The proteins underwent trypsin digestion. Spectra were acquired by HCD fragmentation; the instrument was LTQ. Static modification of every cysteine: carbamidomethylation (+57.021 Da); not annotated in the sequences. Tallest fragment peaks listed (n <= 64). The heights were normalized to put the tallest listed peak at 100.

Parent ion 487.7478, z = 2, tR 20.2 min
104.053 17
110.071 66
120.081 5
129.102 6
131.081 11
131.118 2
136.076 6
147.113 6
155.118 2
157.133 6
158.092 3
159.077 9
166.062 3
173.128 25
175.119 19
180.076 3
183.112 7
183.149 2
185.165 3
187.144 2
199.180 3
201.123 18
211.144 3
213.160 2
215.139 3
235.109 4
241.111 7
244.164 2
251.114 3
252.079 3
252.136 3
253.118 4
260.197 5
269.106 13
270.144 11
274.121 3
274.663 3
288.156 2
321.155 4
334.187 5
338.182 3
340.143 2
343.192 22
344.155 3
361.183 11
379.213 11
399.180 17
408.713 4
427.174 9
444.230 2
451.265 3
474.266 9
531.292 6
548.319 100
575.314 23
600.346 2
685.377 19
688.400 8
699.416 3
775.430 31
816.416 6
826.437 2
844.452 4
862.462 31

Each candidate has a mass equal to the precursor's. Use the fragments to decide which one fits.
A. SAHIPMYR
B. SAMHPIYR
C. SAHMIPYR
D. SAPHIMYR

SAMHPIYR, labeled B. b and y ions with a match: 6 for A, 12 for B, 9 for C and 6 for D.

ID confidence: very strong
Annotated peaks:
104.053 imm(M)
110.071 imm(H)
131.081 a2
136.076 imm(Y)
158.092 y1-17
159.077 b2
175.119 y1
183.149 internal PI-28
211.144 internal PI
241.111 internal MH-28
269.106 internal MH
274.663 y4^2+
321.155 y2-17
338.182 y2
340.143 internal AMH
343.192 y5^2+
399.180 a4
408.713 y6^2+
427.174 b4
444.230 y7^2+
451.265 y3
531.292 y4-17
548.319 y4
685.377 y5
816.416 y6